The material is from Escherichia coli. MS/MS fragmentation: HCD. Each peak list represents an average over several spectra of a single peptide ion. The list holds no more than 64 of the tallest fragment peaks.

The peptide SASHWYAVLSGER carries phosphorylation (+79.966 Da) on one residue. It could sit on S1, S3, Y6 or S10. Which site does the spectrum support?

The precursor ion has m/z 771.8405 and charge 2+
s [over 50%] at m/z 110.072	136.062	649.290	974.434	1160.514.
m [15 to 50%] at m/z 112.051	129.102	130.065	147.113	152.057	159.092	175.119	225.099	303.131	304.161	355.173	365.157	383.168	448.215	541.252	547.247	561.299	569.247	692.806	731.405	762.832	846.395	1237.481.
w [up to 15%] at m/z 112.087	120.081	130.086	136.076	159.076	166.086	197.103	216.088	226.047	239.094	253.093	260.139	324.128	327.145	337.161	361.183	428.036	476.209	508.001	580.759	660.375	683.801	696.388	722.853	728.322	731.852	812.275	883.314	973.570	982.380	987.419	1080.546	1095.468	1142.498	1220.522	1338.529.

The modified site is Y6, giving SASHWY(ph)AVLSGER. Supporting ion data: y10++ at 649.290, y8 at 974.434 and y9 at 1160.514. Fit: Y6, not S3. The observation of y4 at 448.215, y5 at 561.299 and y7 at 731.405 is consistent with Y6 and inconsistent with S10. On the basis of y10++ at 649.290, y8 at 974.434 and y9 at 1160.514, the site that fits is Y6, not S1.

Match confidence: 0.99
Explained peaks: 110.072 imm(H), 112.087 imm(R-NH3), 136.076 imm(Y), 159.076 b2, 159.092 imm(W), 175.119 y1, 197.103 internal-SH-CO, 225.099 internal-SH, 304.161 y2, 355.173 a4, 361.183 y3, 365.157 b4-H2O, 383.168 b4, 448.215 y4, 541.252 a5, 561.299 y5, 569.247 b5, 580.759 y9++, 649.290 y10++, 683.801 y11-H2O++, 692.806 y11++, 722.853 p-H3PO4++, 728.322 y12++, 731.405 y7, 762.832 p-H2O++, 812.275 b6, 883.314 b7, 974.434 y8, 982.380 b8, 1095.468 b9, 1142.498 y9-H2O, 1160.514 y9